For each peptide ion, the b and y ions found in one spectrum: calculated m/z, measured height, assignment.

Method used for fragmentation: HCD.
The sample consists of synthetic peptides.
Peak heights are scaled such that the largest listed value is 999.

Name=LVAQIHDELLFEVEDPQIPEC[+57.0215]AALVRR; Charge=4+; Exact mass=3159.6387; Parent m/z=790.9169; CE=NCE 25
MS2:
175.119, 9 = y1
213.160, 50 = b2
284.197, 10 = b3
412.255, 9 = b4
453.738, 15 = b8^2
470.594, 106 = y12^3
508.937, 16 = y13^3
510.280, 61 = b9^2
525.340, 4 = b5
536.290, 75 = y9^2
551.951, 4 = y14^3
566.822, 77 = b10^2
584.974, 21 = y15^3
592.832, 28 = y10^2
627.988, 8 = y16^3
640.356, 73 = b11^2
656.861, 28 = y11^2
662.398, 8 = b6
677.011, 44 = y17^3
704.877, 175 = b12^2
705.388, 999 = y12^2
714.705, 7 = y18^3
754.411, 38 = b13^2
762.901, 250 = y13^2
777.425, 8 = b7
818.933, 34 = b14^2
827.422, 408 = y14^2
876.446, 9 = b15^2
876.957, 278 = y15^2
879.443, 7 = y22^3
906.468, 40 = b8
941.478, 187 = y16^2
983.503, 48 = y25^3
1015.012, 126 = y17^2
1016.525, 30 = y26^3
1019.552, 145 = b9
1071.554, 13 = y18^2
1071.573, 13 = y9
1132.636, 164 = b10
1279.704, 38 = b11
1408.747, 40 = b12
1409.768, 28 = y12
1751.885, 6 = b15
END

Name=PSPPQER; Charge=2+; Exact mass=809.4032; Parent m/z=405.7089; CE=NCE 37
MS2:
175.119, 450 = y1
185.092, 237 = b2
265.140, 250 = y4^2
304.162, 79 = y2
313.666, 295 = y5^2
432.220, 97 = y3
529.273, 999 = y4
626.326, 639 = y5
713.358, 366 = y6
END

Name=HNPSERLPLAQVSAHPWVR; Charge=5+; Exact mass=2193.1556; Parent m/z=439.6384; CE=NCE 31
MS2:
175.119, 111 = y1
252.109, 493 = b2
274.187, 17 = y2
279.163, 97 = y4^2
311.163, 47 = b8^3
347.693, 149 = y5^2
361.172, 295 = b6^2
383.211, 56 = y6^2
417.714, 758 = b7^2
426.727, 261 = y7^2
460.267, 86 = y3
466.241, 193 = b8^2
476.262, 247 = y8^2
477.256, 46 = b13^3
522.783, 449 = b9^2
540.291, 73 = y9^2
557.319, 999 = y4
558.301, 465 = b10^2
575.809, 13 = y10^2
622.331, 71 = b11^2
694.378, 123 = y5
834.422, 14 = b7
852.448, 141 = y7
951.516, 27 = y8
1115.596, 9 = b10
END

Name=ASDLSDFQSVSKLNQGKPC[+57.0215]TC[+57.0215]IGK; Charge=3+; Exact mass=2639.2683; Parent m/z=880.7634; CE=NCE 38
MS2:
147.113, 262 = y1
159.076, 167 = b2
159.113, 117 = y3^2
204.134, 293 = y2
274.103, 771 = b3
317.218, 114 = y3
387.187, 109 = b4
474.219, 108 = b5
477.249, 157 = y4
578.297, 169 = y5
738.327, 79 = y6
795.908, 87 = y14^2
835.380, 999 = y7
888.958, 132 = y16^2
963.475, 106 = y8
1020.497, 223 = y9
1148.555, 84 = y10
1262.598, 183 = y11
1375.682, 111 = y12
1590.809, 70 = y14
END

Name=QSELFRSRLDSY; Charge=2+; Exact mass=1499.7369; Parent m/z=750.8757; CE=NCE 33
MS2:
182.081, 104 = y1
216.098, 53 = b2
269.113, 64 = y2
345.140, 55 = b3
502.767, 82 = b8^2
559.309, 36 = b9^2
578.809, 181 = y9^2
616.823, 999 = b10^2
653.325, 33 = y5
660.339, 280 = b11^2
740.357, 94 = y6
END

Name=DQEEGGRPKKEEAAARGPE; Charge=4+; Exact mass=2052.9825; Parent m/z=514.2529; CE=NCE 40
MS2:
148.060, 35 = y1
244.093, 426 = b2
245.113, 120 = y2
265.140, 11 = y5^2
300.659, 63 = y6^2
302.135, 113 = y3
336.177, 19 = y7^2
373.135, 44 = b3
458.236, 202 = y4
480.264, 26 = y13^3
499.271, 88 = y14^3
518.278, 602 = y15^3
529.267, 943 = y10^2
529.273, 943 = y5
561.292, 559 = y16^3
563.286, 39 = b10^2
600.310, 999 = y6
604.306, 521 = y17^3
636.317, 48 = b18^3
641.841, 111 = y12^2
671.347, 854 = y7
719.892, 17 = y13^2
748.402, 44 = y14^2
776.913, 536 = y15^2
800.390, 526 = y8
841.434, 160 = y16^2
929.432, 332 = y9
1057.527, 48 = y10
END

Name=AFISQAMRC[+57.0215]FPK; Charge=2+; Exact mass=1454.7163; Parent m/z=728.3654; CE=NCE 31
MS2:
147.113, 146 = y1
219.113, 691 = b2
244.166, 999 = y2
332.197, 177 = b3
391.234, 71 = y3
419.229, 82 = b4
453.237, 25 = b8^2
455.225, 17 = y7^2
519.255, 87 = y8^2
533.252, 57 = b9^2
547.287, 37 = b5
551.265, 65 = y4
562.771, 311 = y9^2
618.325, 45 = b6
619.313, 408 = y10^2
692.847, 155 = y11^2
707.366, 140 = y5
749.365, 17 = b7
838.406, 160 = y6
905.466, 86 = b8
909.443, 291 = y7
1037.502, 203 = y8
1065.497, 131 = b9
1124.534, 618 = y9
1212.565, 532 = b10
1237.618, 151 = y10
END

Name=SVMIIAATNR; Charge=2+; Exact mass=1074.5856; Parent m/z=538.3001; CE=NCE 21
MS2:
175.119, 7 = y1
187.108, 260 = b2
289.162, 48 = y2
318.148, 492 = b3
323.188, 35 = y6^2
379.730, 22 = y7^2
390.210, 145 = y3
431.232, 487 = b4
445.250, 347 = y8^2
461.247, 350 = y4
532.284, 765 = y5
544.316, 189 = b5
615.353, 94 = b6
645.368, 999 = y6
686.391, 35 = b7
758.452, 345 = y7
787.438, 9 = b8
889.492, 387 = y8
END

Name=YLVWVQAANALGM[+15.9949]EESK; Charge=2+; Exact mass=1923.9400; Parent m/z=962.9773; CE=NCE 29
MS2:
234.145, 222 = y2
277.155, 999 = b2
376.223, 732 = b3
562.302, 629 = b4
661.371, 290 = b5
696.287, 456 = y6
809.371, 363 = y7
994.451, 493 = y9
1065.488, 593 = y10
1136.525, 761 = y11
1264.584, 784 = y12
1363.652, 603 = y13
1549.732, 346 = y14
END

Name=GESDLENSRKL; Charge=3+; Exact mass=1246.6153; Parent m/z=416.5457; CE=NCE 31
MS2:
132.102, 154 = y1
187.071, 317 = b2
373.711, 191 = y6^2
416.298, 72 = y3
430.253, 309 = y7^2
487.767, 110 = y8^2
503.330, 298 = y4
531.283, 262 = y9^2
617.373, 784 = y5
746.416, 999 = y6
859.500, 245 = y7
END

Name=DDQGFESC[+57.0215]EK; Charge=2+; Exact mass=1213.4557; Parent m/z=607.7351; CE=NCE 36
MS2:
147.113, 351 = y1
231.061, 530 = b2
276.155, 247 = y2
359.120, 97 = b3
416.141, 57 = b4
436.186, 421 = y3
523.218, 999 = y4
652.261, 685 = y5
799.329, 268 = y6
856.351, 990 = y7
END

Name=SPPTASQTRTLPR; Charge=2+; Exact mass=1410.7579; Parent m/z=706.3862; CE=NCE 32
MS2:
175.119, 646 = y1
185.092, 999 = b2
272.172, 759 = y2
383.193, 241 = b4
486.303, 262 = y4
614.344, 859 = y11^2
662.870, 877 = y12^2
926.469, 272 = b9
1140.601, 574 = b11
1227.680, 466 = y11
1237.654, 321 = b12
END